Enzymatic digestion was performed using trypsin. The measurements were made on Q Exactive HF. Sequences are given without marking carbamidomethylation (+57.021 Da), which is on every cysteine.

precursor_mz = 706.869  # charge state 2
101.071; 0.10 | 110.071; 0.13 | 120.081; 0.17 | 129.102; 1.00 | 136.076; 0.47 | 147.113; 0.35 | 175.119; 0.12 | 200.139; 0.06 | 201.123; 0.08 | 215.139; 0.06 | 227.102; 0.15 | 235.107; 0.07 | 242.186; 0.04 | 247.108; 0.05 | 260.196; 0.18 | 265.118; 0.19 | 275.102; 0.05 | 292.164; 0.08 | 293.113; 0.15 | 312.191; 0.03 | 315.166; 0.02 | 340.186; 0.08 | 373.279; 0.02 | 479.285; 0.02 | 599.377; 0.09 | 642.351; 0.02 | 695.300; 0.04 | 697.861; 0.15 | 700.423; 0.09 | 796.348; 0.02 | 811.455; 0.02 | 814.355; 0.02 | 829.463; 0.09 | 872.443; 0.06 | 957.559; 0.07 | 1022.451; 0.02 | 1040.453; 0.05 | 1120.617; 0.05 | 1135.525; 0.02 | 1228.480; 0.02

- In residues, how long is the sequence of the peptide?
  Length: 11 residues.

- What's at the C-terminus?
  It is lysine (K).

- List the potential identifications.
  EYYKETPEILK 99%

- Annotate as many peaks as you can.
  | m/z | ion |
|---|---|
| 147.113 | y1 |
| 260.196 | y2 |
| 373.279 | y3 |
| 599.377 | y5 |
| 700.423 | y6 |
| 829.463 | y7 |
| 957.559 | y8 |
| 479.285 | y8++ |
| 1120.617 | y9 |
| 642.351 | y10++ |
| 293.113 | b2 |
| 814.355 | b6 |
| 1040.453 | b8 |
| 129.102 | y1-H2O |
| 242.186 | y2-H2O |
| 811.455 | y7-H2O |
| 275.102 | b2-H2O |
| 695.300 | b5-H2O |
| 796.348 | b6-H2O |
| 1022.451 | b8-H2O |
| 1135.525 | b9-H2O |
| 265.118 | a2 |
| 697.861 | prec-H2O++ |
| 227.102 | int PE |
| 292.164 | int YK |
| 340.186 | int PEI |
| 136.076 | imm(Y) |

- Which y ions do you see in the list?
  y1, y2, y3, y5, y6, y7, y8, y9 and y10.

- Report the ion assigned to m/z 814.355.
  m/z 814.355 is b6: the first 6 residues (EYYKET), charge 1+.